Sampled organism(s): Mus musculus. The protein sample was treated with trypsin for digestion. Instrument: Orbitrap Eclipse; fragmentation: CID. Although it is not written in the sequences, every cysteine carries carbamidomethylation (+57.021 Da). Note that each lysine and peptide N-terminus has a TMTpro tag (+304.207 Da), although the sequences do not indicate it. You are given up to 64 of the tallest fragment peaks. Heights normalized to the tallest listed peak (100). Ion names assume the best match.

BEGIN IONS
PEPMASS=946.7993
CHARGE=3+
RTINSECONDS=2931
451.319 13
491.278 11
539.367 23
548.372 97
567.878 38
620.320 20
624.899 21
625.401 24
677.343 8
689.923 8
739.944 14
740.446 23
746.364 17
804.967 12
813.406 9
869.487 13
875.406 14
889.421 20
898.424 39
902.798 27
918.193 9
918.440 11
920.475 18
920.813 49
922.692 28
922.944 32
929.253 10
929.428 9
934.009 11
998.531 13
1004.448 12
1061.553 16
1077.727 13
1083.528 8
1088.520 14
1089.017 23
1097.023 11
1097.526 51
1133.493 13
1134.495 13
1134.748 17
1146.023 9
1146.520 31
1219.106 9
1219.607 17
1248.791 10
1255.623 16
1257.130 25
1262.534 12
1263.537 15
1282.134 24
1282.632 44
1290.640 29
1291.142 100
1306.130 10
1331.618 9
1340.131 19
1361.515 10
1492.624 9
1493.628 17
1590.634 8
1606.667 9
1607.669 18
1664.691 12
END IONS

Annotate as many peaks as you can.
451.319  y1 +K
548.372  y2 +P
1077.727  y4 +PK
539.367  y4++
1134.748  y5 +G
567.878  y5++
1248.791  y6 +N
624.899  y6++
739.944  y8++ +TE
491.278  b2 +GE
620.320  b3 +E
677.343  b4 +G
1146.023  b15++
746.364  b5-H3PO4
875.406  b6-H3PO4
1004.448  b7-H3PO4
1133.493  b8-H3PO4
1262.534  b9-H3PO4
1492.624  b11-H3PO4
1606.667  b12-H3PO4
1097.023  b15-H3PO4++
625.401  y6++ isotope
740.446  y8++ isotope
1134.495  b8-H3PO4 isotope
1263.537  b9-H3PO4 isotope

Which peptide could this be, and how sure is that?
{"GEEGS(+79.97)EEEETENGPKPK": "99%"}